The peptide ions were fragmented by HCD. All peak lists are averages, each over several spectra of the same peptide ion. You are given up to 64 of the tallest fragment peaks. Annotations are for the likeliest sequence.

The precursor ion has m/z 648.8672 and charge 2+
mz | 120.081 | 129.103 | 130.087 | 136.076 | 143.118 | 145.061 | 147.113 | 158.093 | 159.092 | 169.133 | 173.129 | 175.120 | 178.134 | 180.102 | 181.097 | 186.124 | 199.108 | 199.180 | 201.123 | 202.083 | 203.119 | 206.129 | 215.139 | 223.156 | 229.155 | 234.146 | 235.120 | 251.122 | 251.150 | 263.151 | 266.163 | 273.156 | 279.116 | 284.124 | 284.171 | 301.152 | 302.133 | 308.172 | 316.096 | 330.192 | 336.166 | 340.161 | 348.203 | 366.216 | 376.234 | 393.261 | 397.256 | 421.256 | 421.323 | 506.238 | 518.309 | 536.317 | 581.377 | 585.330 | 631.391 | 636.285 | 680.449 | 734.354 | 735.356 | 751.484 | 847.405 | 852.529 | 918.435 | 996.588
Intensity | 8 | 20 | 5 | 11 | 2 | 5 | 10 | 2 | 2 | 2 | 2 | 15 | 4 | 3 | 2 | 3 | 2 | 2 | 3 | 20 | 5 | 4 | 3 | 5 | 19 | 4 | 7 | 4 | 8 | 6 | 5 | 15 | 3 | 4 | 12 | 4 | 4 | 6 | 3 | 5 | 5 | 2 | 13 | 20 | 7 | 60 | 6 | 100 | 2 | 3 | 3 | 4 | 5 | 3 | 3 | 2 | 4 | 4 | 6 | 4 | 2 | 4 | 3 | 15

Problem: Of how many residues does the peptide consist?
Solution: Its length is 14 residues.

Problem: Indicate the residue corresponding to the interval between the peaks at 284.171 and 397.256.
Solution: Spacing 113.085 -> leucine or isoleucine (L/I), residue mass 113.084.

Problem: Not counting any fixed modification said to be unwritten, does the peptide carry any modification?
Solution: No, none to report.

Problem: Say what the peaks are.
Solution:
147.113 → y(1)
284.171 → y(2)
397.256 → y(3)
581.377 → y(5)
680.449 → y(6)
751.484 → y(7)
852.529 → y(8)
996.588 → y(10)
145.061 → b(2)
202.083 → b(3)
301.152 → b(4)
129.103 → y(1)-H2O
130.087 → y(1)-NH3
266.163 → y(2)-H2O
340.161 → b(5)-H2O
273.156 → a(4)

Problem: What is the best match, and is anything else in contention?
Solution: SGGVGSTAVALLHK, 99%